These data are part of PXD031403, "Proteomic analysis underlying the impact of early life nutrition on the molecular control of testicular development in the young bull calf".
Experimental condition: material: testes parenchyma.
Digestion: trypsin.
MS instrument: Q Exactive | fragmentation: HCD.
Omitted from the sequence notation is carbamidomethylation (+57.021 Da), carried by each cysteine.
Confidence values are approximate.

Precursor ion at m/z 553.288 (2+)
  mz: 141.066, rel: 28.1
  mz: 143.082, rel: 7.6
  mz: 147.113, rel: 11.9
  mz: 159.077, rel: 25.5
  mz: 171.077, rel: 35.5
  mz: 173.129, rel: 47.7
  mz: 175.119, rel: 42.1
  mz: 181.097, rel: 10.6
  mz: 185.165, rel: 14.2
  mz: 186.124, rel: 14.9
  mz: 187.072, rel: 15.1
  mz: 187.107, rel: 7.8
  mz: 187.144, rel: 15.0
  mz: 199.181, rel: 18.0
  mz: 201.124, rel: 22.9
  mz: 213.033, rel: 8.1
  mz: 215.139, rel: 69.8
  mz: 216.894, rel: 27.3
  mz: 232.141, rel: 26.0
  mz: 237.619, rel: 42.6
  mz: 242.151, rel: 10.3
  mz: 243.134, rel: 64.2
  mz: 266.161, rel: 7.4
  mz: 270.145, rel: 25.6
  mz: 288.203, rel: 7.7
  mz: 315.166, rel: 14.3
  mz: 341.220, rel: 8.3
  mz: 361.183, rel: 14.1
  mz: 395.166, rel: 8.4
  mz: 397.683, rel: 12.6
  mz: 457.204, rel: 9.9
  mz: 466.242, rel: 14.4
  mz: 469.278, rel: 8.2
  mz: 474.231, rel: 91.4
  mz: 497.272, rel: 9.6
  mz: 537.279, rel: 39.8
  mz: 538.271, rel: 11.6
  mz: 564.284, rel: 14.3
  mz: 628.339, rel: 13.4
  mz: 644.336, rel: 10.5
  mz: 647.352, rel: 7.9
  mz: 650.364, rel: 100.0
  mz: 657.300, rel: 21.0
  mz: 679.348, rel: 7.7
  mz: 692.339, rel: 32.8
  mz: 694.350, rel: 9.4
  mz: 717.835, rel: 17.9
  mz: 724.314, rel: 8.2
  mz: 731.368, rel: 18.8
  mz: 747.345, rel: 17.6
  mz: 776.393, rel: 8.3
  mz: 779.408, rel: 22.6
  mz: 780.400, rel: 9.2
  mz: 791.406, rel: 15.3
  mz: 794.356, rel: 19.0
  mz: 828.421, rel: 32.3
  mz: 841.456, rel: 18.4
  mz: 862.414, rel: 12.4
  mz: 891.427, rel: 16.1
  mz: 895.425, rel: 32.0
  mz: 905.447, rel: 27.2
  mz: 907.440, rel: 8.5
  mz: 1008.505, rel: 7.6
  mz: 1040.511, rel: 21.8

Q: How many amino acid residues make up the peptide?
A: Peptide length = 9 residues.

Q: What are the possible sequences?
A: SLNVQEM(ox)LR [confident, 99%]

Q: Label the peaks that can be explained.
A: a2 at 173.13, y1 at 175.12, b2 at 201.12, y2 at 288.20, b3 at 315.17, y4 at 564.28, y5-CH4SO at 628.34, y5 at 692.34, y6 at 791.41, y7-CH4SO at 841.46, y7 at 905.45

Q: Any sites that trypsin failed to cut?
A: No missed sites.

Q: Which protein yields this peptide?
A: Cholesterol side-chain cleavage enzyme, mitochondrial (CYP11A1, P00189), residues 344 to 352.